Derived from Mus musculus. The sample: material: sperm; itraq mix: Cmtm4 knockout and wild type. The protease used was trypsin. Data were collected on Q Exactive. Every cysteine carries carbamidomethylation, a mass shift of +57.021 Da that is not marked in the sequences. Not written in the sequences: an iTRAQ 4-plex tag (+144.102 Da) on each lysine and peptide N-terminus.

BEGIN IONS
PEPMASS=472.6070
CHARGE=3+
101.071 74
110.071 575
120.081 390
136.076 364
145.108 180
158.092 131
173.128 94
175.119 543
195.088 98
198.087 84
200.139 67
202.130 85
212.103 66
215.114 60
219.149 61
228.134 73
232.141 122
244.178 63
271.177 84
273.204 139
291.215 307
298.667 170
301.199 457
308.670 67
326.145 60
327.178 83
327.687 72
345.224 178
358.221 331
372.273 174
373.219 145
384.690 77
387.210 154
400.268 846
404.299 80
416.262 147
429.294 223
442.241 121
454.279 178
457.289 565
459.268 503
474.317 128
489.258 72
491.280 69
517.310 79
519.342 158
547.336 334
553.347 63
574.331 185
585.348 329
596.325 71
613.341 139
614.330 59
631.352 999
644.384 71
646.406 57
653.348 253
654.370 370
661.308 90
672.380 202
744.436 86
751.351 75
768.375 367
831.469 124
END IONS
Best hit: VGGVQSLGGTGALR (99%)
Mods: only the fixed ones | Formula: C57[13C]3H106N19[15N]O19 | Monoisotopic mass: 1414.8014 Da | Mass error: -1.6 ppm | Share of listed intensity explained: 45% | Bonds covered: 11 of 13 | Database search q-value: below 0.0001
Fragment ions: 175.119 y1 +R, 416.262 y4 +GAL, 517.310 y5 +T, 574.331 y6 +G, 631.352 y7 +G, 744.436 y8 +L, 831.469 y9 +S, 244.178 b1 +V, 301.199 b2 +G, 358.221 b3 +G, 457.289 b4 +V, 585.348 b5 +Q, 672.380 b6 +S, 158.092 y1-NH3, 271.177 y2-NH3, 613.341 y7-H2O, 614.330 y7-NH3, 654.370 b6-H2O, 273.204 a2, 429.294 a4, 644.384 a6, 228.134 internal LGG, 101.071 Q immonium, 145.108 cleaved tag